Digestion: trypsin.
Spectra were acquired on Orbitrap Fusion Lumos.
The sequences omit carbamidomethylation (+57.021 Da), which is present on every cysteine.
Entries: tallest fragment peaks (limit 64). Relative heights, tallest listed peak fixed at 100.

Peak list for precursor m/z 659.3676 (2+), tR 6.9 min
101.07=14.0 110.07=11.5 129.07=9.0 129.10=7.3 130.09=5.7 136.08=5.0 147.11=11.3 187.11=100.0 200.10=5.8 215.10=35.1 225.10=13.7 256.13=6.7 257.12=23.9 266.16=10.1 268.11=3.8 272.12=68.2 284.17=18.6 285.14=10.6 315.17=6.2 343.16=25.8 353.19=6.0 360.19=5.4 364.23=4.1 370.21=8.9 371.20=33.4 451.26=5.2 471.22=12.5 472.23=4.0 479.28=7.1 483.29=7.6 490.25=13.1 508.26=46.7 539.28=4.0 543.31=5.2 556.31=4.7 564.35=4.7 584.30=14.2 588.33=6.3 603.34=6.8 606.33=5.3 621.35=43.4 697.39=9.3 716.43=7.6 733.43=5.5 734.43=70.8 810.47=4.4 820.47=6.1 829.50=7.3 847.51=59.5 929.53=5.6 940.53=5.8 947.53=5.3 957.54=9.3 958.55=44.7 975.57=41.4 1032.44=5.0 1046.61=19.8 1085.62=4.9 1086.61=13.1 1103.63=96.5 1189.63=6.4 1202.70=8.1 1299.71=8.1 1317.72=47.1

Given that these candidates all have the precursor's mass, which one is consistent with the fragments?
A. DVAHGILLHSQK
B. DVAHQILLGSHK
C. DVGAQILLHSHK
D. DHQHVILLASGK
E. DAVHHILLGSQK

(C)
Count the b and y ions that match: 4 for A, 7 for B, 19 for C, 2 for D and 2 for E.

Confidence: 0.99
Fragment matches: 187.11 = a2, 1103.63 = y10, 734.43 = y6, 272.12 = b3, 847.51 = y7, 1317.72 = prec, 508.26 = y4, 958.55 = y8-NH3, 621.35 = y5, 975.57 = y8, 215.10 = b2, 371.20 = y3, 343.16 = b4, 257.12 = internal GAQ, 1046.61 = y9, 284.17 = y2, 584.30 = b6, 101.07 = immonium Q, 225.10 = internal HS, 490.25 = y4-H2O, 1086.61 = y10-NH3, 471.22 = b5, 110.07 = immonium H, 147.11 = y1, 266.16 = y2-H2O, 697.39 = b7, 129.07 = internal GA, 370.21 = internal GAQI, 1202.70 = y11, 829.50 = y7-H2O, 129.10 = y1-H2O, 479.28 = y8-H2O++, 603.34 = y5-H2O, 315.17 = a4, 353.19 = y3-H2O, 200.10 = internal AQ, 130.09 = y1-NH3, 947.53 = b9, 543.31 = y10-H2O++, 1085.62 = y10-H2O, 556.31 = a6, 810.47 = b8, 364.23 = internal LLH